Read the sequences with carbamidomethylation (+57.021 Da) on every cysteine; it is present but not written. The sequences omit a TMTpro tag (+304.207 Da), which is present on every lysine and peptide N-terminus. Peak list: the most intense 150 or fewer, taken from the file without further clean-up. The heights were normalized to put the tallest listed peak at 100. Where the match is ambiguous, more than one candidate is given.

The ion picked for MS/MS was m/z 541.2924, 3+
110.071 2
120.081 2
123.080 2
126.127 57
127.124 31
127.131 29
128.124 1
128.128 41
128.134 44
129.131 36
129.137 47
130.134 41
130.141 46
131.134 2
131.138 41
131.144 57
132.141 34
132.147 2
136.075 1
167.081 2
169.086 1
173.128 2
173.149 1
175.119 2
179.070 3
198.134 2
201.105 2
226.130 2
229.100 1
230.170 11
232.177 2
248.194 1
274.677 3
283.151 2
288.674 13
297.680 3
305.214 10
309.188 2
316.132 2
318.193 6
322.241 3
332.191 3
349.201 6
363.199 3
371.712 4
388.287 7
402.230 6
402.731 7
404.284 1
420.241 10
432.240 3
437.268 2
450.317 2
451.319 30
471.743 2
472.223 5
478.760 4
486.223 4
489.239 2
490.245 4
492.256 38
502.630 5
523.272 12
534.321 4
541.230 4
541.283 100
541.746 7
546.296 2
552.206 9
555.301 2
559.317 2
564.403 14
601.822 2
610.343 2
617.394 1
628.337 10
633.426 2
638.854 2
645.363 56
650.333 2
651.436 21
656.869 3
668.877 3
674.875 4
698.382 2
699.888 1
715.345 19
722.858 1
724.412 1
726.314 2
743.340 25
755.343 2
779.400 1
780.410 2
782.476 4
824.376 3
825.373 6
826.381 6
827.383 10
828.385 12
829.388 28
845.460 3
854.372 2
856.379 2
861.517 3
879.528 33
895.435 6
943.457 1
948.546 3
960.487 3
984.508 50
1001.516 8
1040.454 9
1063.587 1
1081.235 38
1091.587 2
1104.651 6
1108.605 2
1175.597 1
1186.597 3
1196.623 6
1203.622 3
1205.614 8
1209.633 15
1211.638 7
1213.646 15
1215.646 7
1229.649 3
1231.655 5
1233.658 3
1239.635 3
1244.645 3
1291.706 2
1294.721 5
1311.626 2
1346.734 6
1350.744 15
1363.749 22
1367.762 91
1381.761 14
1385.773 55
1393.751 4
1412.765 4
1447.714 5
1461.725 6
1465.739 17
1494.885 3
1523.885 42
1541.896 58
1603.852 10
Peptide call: DRS[+79.9663]PMSLK 99%
Precursor mass error: -0.1 ppm | Intensity explained: 45% | Species: Mus musculus | Order not shown by the fragments: none
Peak labels:
y1: 451.32
y2: 564.40
y3: 651.44
y4: 782.48
y5: 879.53
y7++: 601.82
b1: 420.24
b2++: 288.67
b3: 743.34
b5++: 486.22
y3-H2O: 633.43
y5-H2O: 861.52
y6-H3PO4: 948.55
y7-H3PO4: 1104.65
b2-NH3: 559.32
b3-H3PO4: 645.36
b3-NH3: 726.31
b4-H3PO4++: 371.71
b6-H3PO4: 960.49
b6-H2O: 1040.45
a3: 715.35
internal PMS: 316.13
cleaved tag: 305.21
tag reporter: 126.13
tag reporter: 127.12
tag reporter: 127.13
tag reporter: 128.12
tag reporter: 128.13
tag reporter: 128.13
tag reporter: 129.13
tag reporter: 129.14
tag reporter: 130.13
tag reporter: 130.14
tag reporter: 131.13
tag reporter: 131.14
tag reporter: 131.14
tag reporter: 132.14
tag reporter: 132.15

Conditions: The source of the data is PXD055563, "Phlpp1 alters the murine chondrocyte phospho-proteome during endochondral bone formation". This one is from Mus musculus. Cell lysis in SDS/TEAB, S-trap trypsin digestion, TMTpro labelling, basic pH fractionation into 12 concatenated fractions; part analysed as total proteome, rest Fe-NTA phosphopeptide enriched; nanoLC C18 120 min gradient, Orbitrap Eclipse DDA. The proteins underwent trypsin digestion.